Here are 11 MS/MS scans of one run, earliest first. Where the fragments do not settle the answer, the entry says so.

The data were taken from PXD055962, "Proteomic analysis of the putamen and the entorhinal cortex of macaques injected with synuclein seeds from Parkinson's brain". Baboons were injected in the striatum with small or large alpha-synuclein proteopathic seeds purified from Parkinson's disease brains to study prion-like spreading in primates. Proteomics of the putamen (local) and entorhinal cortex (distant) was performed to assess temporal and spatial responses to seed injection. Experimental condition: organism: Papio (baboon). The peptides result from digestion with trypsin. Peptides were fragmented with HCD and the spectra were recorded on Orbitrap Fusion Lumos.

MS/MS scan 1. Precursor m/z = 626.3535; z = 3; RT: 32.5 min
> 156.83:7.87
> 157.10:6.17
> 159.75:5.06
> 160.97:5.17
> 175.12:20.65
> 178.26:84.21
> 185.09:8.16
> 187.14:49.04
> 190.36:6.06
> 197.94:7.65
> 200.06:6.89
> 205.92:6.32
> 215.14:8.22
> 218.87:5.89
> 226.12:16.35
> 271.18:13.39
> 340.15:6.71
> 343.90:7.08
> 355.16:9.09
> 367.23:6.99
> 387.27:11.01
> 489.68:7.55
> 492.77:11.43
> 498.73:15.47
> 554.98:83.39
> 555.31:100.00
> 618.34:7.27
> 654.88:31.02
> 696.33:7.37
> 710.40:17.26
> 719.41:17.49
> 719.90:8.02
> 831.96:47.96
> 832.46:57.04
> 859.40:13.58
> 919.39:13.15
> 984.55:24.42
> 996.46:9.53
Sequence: TLPQEPVKPQKDEVLR (90%)
Share of listed intensity explained: 65%; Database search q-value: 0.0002; Stretches of unproven order: T1-L2, P3-Q4, P6-K8, P9-E13, V14-L15
Peak assignments:
175.12 y(1)
187.14 a(2)
215.14 b(2)
271.18 y(2)-NH3
355.16 PQE internal
387.27 y(3)
492.77 y(8)++
554.98 y(14)+++
555.31 y(14)+++ 13C
654.88 y(11)++
710.40 y(12)-H2O++
719.41 y(12)++
831.96 y(14)++
832.46 y(14)++ 13C
984.55 y(8)

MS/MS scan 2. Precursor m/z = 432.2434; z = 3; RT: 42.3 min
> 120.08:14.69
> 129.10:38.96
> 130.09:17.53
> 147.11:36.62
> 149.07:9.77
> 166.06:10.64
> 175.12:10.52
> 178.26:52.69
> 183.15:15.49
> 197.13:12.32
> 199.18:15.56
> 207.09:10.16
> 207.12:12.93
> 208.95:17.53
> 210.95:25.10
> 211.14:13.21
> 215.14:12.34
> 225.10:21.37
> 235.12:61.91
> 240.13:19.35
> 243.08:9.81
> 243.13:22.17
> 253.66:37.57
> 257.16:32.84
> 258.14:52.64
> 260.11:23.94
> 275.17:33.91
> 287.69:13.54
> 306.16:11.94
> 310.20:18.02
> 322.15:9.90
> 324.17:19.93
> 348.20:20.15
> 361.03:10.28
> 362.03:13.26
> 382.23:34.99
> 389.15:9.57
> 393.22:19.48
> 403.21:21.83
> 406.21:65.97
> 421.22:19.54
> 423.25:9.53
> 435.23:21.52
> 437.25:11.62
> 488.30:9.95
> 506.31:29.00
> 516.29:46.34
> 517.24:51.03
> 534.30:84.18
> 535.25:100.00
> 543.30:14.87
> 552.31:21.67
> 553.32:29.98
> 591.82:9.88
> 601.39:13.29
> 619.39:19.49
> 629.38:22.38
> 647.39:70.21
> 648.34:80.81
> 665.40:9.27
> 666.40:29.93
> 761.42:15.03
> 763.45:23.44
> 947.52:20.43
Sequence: LPHSVLLEMQK (99%)
Share of listed intensity explained: 68%; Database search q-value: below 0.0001; Stretches of unproven order: L1-P2
Peak assignments:
129.10 y(1)-H2O
130.09 y(1)-NH3
147.11 y(1)
183.15 a(2)
207.09 HS-H2O internal
207.12 PH-CO internal
211.14 b(2)
215.14 LE-CO internal
225.10 HS internal
235.12 PH internal
243.13 LE internal
257.16 y(2)-H2O
258.14 y(2)-NH3
260.11 MQ internal
275.17 y(2)
306.16 HSV-H2O internal
322.15 PHS internal
324.17 HSV internal
348.20 b(3)
389.15 EMQ internal
406.21 y(3)
421.22 PHSV internal
435.23 b(4)
437.25 HSVL internal
506.31 a(5)
516.29 b(5)-H2O
517.24 y(4)-H2O
534.30 b(5)
535.25 y(4)
619.39 a(6)
629.38 b(6)-H2O
647.39 b(6)
648.34 y(5)
761.42 y(6)
947.52 y(8)

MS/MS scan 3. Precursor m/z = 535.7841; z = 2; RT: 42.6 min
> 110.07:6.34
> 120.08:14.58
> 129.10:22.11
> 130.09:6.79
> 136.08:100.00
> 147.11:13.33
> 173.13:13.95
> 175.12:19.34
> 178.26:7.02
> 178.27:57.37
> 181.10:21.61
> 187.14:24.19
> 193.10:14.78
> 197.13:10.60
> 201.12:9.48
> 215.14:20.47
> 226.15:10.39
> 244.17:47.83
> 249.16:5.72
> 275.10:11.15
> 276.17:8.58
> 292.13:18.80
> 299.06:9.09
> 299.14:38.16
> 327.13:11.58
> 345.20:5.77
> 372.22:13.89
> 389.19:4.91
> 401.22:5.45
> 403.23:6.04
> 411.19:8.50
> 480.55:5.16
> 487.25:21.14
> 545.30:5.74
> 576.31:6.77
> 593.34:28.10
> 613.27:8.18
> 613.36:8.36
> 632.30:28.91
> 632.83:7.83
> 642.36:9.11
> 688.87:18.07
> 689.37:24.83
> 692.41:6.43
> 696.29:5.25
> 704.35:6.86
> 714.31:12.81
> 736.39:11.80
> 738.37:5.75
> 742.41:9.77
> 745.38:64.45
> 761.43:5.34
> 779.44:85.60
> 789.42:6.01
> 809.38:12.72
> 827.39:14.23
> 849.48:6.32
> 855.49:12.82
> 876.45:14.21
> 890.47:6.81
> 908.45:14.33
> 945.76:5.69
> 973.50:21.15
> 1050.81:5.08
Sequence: YQSVFTVAR (99%)
Share of listed intensity explained: 28%; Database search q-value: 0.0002; Stretches of unproven order: Y1-Q2, F5-A8
Peak assignments:
120.08 immonium F
136.08 immonium Y
175.12 y(1)
275.10 b(2)-NH3
292.13 b(2)
576.31 y(5)-NH3
593.34 y(5)
692.41 y(6)
761.43 y(7)-H2O
779.44 y(7)
890.47 y(8)-NH3
Apparently also in the isolation window: YYLNDLDR/2 at m/z 536.26, with b(2) 327.13, y(3) 403.23, y(5) 632.30, y(6) 745.38, y(7) 908.45

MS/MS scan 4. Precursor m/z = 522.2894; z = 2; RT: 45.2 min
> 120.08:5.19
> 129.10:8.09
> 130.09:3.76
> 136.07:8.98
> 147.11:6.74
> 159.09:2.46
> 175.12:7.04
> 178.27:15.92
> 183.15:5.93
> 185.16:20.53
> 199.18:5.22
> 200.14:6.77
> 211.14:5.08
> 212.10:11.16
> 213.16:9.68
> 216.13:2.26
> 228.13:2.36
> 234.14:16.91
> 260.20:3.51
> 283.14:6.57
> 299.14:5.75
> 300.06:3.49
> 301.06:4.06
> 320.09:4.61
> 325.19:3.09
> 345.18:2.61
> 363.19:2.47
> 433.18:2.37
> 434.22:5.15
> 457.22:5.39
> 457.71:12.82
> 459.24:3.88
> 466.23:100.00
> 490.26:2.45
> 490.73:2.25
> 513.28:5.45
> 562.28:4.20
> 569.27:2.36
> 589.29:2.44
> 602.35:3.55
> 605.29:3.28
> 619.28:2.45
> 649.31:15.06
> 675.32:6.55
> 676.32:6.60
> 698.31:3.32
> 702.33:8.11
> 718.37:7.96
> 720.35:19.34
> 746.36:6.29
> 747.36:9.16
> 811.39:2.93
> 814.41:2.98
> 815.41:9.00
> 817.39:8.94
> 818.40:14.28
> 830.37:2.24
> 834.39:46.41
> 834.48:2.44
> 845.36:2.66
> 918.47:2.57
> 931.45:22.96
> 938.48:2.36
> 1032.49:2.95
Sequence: ILAGTPQESK (90%)
Share of listed intensity explained: 10%; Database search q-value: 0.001; Stretches of unproven order: I1-G4, T5-Q7
Peak assignments:
129.10 y(1)-H2O
130.09 y(1)-NH3
147.11 y(1)
199.18 a(2)
216.13 y(2)-H2O
234.14 y(2)
345.18 y(6)++
363.19 y(3)
513.28 parent-H2O++
Apparently also in the isolation window: IVIGM[Oxidation]DVAASEFHR/3 at m/z 520.93, with y(1) 175.12, b(2) 213.16, y(3) 459.24, y(5) 675.32, y(6) 746.36, y(7) 817.39

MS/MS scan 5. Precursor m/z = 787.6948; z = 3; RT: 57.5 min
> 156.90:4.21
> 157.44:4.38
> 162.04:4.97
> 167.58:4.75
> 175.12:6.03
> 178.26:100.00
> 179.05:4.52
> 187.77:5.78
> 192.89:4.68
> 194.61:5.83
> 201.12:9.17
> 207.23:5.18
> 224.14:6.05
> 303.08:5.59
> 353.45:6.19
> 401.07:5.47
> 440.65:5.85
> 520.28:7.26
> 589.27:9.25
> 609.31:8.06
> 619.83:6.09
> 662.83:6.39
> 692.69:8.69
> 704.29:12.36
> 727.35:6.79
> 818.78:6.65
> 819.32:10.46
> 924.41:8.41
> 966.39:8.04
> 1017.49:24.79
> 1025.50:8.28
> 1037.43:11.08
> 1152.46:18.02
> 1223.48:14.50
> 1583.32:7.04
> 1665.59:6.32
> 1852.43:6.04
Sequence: APAKPPGSGFDLADAFDDQDNGR (90%)
Share of listed intensity explained: 29%; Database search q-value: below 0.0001; Stretches of unproven order: A1-D11, Q19-G22
Peak assignments:
175.12 y(1)
224.14 b(5)-H2O++
589.27 y(5)
662.83 b(14)++
704.29 y(6)
819.32 y(7)
966.39 y(8)
1025.50 b(11)
1037.43 y(9)
1152.46 y(10)
1223.48 y(11)

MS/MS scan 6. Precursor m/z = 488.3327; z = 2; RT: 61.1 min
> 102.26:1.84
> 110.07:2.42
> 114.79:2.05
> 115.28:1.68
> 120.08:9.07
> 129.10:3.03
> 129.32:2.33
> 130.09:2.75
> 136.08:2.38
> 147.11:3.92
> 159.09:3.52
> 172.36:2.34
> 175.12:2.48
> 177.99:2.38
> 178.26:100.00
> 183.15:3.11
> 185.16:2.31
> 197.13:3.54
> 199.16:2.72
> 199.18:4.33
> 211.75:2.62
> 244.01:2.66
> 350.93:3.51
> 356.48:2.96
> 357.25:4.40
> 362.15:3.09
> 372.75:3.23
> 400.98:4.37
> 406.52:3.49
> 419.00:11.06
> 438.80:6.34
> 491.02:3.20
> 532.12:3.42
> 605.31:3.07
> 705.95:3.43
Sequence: VPIIPVPLK (90%)
Share of listed intensity explained: 11%; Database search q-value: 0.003; Stretches of unproven order: I3-V6, P7-L8
Peak assignments:
129.10 y(1)-H2O
130.09 y(1)-NH3
147.11 y(1)
197.13 b(2)
357.25 y(3)
438.80 y(8)++

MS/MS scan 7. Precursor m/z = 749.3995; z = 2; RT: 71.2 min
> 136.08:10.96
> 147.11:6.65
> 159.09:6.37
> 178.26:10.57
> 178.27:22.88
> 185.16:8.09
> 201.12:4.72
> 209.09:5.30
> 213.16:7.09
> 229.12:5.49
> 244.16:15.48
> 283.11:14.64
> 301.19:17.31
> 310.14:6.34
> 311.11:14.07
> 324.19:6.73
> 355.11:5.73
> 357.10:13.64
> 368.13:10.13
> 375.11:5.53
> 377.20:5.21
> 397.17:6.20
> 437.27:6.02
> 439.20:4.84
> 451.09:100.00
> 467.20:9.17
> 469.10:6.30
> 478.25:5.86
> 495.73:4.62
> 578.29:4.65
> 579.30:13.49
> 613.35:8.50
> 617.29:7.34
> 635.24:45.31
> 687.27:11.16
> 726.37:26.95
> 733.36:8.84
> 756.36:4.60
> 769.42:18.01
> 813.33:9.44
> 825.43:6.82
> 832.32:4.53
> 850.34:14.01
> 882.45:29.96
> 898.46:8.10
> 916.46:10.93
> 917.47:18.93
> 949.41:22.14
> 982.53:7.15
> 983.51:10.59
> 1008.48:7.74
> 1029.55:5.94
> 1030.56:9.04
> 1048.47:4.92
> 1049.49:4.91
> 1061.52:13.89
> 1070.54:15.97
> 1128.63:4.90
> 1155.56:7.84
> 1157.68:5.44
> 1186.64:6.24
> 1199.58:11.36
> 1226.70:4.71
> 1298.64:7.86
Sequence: [Gln->pyro-Glu]-QVLLYEPQVNSPK (90%)
Share of listed intensity explained: 13%; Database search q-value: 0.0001; Stretches of unproven order: Q1-L3, P7-S11
Peak assignments:
136.08 immonium Y
147.11 y(1)
244.16 y(2)
324.19 b(3)
437.27 b(4)
579.30 y(10)-NH3++
769.42 y(7)
898.46 y(8)
1061.52 y(9)
Apparently also in the isolation window: WGDAGAEYVVESTGVFTTTEK/3 at m/z 749.69, with y(3) 377.20, y(4) 478.25, b(7) 687.27, y(6) 726.37, y(7) 825.43, b(8) 850.34, y(8) 882.45, b(9) 949.41, b(10) 1048.47, y(10) 1070.54, y(11) 1199.58, y(12) 1298.64

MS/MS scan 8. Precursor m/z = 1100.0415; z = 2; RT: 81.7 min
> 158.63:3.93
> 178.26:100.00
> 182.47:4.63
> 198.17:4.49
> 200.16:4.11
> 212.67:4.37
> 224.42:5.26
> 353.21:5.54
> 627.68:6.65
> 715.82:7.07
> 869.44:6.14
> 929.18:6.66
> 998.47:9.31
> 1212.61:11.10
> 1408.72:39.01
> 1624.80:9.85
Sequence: AVAGEFSEPVTLETPAFMFR (90%)
Share of listed intensity explained: 33%; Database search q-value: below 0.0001; Stretches of unproven order: A1-F6, S7-E8, P9-V10, T11-L12, T14-R20
Peak assignments:
869.44 y(7)
998.47 y(8)
1212.61 y(10)
1408.72 y(12)
1624.80 y(14)

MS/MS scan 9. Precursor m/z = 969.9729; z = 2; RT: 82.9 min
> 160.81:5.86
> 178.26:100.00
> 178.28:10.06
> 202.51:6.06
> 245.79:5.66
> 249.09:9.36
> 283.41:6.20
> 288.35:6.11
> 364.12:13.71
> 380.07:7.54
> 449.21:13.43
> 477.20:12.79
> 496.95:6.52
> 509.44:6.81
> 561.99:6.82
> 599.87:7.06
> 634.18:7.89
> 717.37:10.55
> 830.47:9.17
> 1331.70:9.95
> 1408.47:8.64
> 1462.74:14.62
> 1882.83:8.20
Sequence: M[Oxidation]TDIMTEGITIVEDINK (90%)
Share of listed intensity explained: 32%; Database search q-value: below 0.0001; Stretches of unproven order: M1-T2, T6-T10, V12-K17
Peak assignments:
249.09 b(2)
364.12 b(3)
449.21 a(4)
477.20 b(4)
717.37 y(6)
830.47 y(7)
1331.70 y(12)
1462.74 y(13)

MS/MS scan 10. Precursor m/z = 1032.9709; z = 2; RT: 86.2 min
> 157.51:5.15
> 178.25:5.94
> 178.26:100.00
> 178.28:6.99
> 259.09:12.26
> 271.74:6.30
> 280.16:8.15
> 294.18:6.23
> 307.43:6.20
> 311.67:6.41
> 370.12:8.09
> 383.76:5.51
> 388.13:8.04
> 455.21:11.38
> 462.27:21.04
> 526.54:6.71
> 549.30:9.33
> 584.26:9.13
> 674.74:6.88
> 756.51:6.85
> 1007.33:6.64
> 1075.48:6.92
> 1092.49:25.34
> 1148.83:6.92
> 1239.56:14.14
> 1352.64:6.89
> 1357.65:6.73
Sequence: [Gln->pyro-Glu]-QTLEEELFGNNEESPAFK (90%)
Share of listed intensity explained: 38%; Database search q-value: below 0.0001; Stretches of unproven order: Q1-E4, G9-E13, P15-A16, F17-K18
Peak assignments:
294.18 y(2)
370.12 EEE-H2O internal
388.13 EEE internal
455.21 b(4)
462.27 y(4)
549.30 y(5)
584.26 b(5)
1075.48 y(10)-NH3
1092.49 y(10)
1239.56 y(11)
1352.64 y(12)

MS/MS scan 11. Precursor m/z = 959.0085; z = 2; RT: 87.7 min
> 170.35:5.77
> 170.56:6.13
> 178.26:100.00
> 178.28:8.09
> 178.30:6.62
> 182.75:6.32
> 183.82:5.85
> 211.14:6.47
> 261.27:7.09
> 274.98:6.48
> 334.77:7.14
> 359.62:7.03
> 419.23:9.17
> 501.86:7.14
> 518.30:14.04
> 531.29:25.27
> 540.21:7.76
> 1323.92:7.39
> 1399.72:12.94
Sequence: [Gln->pyro-Glu]-QPPLVTGISPNEGIPWTK (60%)
Peak assignments:
419.23 b(4)
518.30 b(5)
531.29 y(4)
1399.72 y(13)